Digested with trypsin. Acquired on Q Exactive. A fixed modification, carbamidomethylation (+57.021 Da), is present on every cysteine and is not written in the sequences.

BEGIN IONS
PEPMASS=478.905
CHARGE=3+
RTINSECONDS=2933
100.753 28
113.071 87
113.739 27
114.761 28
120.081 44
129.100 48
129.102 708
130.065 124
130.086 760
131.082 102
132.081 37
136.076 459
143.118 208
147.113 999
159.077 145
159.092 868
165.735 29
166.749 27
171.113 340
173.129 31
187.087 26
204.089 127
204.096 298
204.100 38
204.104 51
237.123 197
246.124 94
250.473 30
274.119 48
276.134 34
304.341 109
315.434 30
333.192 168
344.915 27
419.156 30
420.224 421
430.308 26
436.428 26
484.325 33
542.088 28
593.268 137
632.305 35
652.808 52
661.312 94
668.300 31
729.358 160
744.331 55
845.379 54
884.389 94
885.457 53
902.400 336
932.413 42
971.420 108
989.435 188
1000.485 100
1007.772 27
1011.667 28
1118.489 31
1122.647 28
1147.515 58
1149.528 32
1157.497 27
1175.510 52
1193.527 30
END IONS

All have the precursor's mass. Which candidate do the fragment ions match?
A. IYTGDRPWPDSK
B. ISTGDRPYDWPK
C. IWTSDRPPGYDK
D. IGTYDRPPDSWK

D, which is IGTYDRPPDSWK. Tally of matched b and y ions: 6 for A, 2 for B, 2 for C and 9 for D.

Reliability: 99%
Matched peaks:
y1: 147.113
y2: 333.192
y3: 420.224
y5: 632.305
y6: 729.358
y7: 885.457
y8: 1000.485
y11^2: 661.312
b2: 171.113
y1-18: 129.102
y1-17: 130.086
a2: 143.118
int. GT-28: 131.082
int. GT: 159.077
int. SW-28: 246.124
int. SW: 274.119
immonium Y: 136.076
immonium W: 159.092